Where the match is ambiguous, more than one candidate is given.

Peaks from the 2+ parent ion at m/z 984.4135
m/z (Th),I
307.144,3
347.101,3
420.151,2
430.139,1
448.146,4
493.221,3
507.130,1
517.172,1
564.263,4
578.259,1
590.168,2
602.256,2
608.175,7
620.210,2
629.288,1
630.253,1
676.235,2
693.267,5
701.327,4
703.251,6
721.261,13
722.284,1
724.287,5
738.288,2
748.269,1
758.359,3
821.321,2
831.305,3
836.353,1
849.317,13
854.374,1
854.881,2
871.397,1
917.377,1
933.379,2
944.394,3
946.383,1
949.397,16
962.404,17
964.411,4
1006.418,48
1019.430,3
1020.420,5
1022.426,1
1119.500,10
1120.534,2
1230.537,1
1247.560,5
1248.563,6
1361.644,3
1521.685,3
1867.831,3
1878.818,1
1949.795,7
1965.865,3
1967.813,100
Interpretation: TC(cam)GEC(cam)IQIGPQC(cam)AWC(cam)K (prob. 99%)
Monoisotopic mass: 1966.8158 Da | Error: -1.7 ppm | Precursor neutral mass: 1966.812 Da
Fragment matches:
  307.144 y(2)
  347.101 int C(cam)GE
  420.151 a(4)
  430.139 b(4)-H2O
  448.146 b(4)
  493.221 y(3)
  507.130 int C(cam)GEC(cam)
  564.263 y(4)
  590.168 b(5)-H2O
  608.175 b(5)
  693.267 a(6)
  703.251 b(6)-H2O
  721.261 b(6)
  724.287 y(5)
  821.321 a(7)
  831.305 b(7)-H2O
  849.317 b(7)
  944.394 b(8)-H2O
  949.397 y(7)
  962.404 b(8)
  1006.418 y(8)
  1019.430 b(9)
  1119.500 y(9)
  1230.537 y(10)-NH3
  1247.560 y(10)
  1248.563 y(10) isotope
  1967.813 parent

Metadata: enzyme=trypsin. Spectra were acquired on timsTOF Pro.